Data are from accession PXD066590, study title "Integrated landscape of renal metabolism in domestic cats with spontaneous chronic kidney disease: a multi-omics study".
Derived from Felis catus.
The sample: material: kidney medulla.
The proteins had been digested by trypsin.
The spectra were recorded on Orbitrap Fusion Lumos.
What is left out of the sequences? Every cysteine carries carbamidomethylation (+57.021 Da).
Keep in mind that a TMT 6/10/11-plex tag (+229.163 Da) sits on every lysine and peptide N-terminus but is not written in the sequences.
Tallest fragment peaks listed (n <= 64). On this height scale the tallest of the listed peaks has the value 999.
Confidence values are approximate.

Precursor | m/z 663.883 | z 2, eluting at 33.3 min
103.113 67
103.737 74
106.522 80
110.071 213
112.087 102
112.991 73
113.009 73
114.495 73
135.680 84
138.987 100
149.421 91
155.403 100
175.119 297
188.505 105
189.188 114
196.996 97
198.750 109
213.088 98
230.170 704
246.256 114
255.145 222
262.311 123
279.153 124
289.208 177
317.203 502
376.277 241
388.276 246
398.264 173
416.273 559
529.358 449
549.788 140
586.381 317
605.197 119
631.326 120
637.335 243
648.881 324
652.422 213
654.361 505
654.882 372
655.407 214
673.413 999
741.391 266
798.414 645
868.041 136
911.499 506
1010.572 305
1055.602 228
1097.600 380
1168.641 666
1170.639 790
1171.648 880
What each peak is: y1 +R at 175.119, y5^2+ at 279.153, y6 +P at 654.361, y7 +S at 741.391, y8 +G at 798.414, y9 +L at 911.499, y10 +V at 1010.572, b1 +S at 317.203, b2 +V at 416.273, b3 +L at 529.358, b4 +G at 586.381, b5 +S at 673.413, b9 at 1055.602, y2-NH3 at 255.145, y6-NH3 at 637.335, b2-H2O at 398.264, b5-H2O at 655.407, a1 at 289.208, a2 at 388.276, precursor-H2O^2+ at 654.882, imm(R-NH3) at 112.087, intact tag at 230.170
First choice: SVLGSPPTSPR [confident, 99%]
PTMs: only the fixed ones
Formula: C55[13C]4H100N15[15N]O18
Monoisotopic mass: 1325.7506 Da
Share of listed intensity explained: 58%
Backbone bonds with an ion: 8 of 10
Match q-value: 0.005
Precursor neutral mass: 1325.751 Da
Order not shown by the fragments: P7-S9